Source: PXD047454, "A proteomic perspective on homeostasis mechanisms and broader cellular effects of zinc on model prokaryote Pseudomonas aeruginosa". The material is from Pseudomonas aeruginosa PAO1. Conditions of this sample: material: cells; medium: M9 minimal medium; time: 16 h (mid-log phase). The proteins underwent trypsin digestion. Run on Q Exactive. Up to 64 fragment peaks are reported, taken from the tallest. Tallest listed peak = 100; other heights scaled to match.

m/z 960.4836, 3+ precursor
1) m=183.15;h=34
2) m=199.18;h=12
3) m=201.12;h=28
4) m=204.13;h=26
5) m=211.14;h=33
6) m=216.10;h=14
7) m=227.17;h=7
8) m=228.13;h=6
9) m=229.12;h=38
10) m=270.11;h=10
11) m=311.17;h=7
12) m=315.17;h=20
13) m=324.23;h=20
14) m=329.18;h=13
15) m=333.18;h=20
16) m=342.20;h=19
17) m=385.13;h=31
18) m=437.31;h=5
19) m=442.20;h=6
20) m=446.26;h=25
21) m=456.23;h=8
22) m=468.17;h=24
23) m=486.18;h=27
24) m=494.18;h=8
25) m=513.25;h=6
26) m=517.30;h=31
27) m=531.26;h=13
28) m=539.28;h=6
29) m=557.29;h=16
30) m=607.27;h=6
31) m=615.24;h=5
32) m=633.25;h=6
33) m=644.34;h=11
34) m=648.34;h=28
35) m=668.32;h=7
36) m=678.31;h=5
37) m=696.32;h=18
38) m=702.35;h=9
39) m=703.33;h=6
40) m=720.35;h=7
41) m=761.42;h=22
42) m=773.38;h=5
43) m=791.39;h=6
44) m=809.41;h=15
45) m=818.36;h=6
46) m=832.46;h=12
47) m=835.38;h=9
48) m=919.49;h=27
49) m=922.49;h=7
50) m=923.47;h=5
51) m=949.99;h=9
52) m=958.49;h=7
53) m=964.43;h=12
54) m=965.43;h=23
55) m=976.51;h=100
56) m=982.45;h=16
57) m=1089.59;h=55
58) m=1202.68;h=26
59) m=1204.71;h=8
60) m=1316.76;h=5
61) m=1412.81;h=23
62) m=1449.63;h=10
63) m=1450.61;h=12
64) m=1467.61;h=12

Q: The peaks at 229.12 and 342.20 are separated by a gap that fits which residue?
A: The match is leucine or isoleucine (L/I): gap 113.08, residue mass 113.08.

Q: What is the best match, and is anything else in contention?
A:
#1 DLLNTYDFPGDDTPIIIGSALMALEGK (secure)

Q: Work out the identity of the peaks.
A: y2 = 204.13; y3 = 333.18; y4 = 446.26; y5 = 517.30; y6 = 648.34; y7 = 761.42; y8 = 832.46; y9 = 919.49; y10 = 976.51; y11 = 1089.59; y12 = 1202.68; y14 = 1412.81; b2 = 229.12; b3 = 342.20; b5 = 557.29; b6 = 720.35; b7 = 835.38; b8 = 982.45; b13 = 1467.61; y3-18 = 315.17; b5-18 = 539.28; b6-18 = 702.35; b6-17 = 703.33; b7-17 = 818.36; b8-18 = 964.43; b8-17 = 965.43; a2 = 201.12; PI-28 internal = 183.15; LL-28 internal = 199.18; PI internal = 211.14; NT internal = 216.10; LL internal = 227.17; LN internal = 228.13; PGD internal = 270.11; LNT-18 internal = 311.17; PII internal = 324.23; LNT internal = 329.18; PGDD internal = 385.13; PIII internal = 437.31; PGDDT internal = 486.18; NTYD internal = 494.18

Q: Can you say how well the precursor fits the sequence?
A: m/z calculated: 960.4843. Resulting error: -0.7 ppm.

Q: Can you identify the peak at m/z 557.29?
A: The m/z 557.29 peak is b5, meaning the first 5 residues (DLLNT), charge 1+.

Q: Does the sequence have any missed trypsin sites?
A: Missed sites: 0.

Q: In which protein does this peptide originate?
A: Elongation factor Tu (tufA, P09591), residues 156 to 182.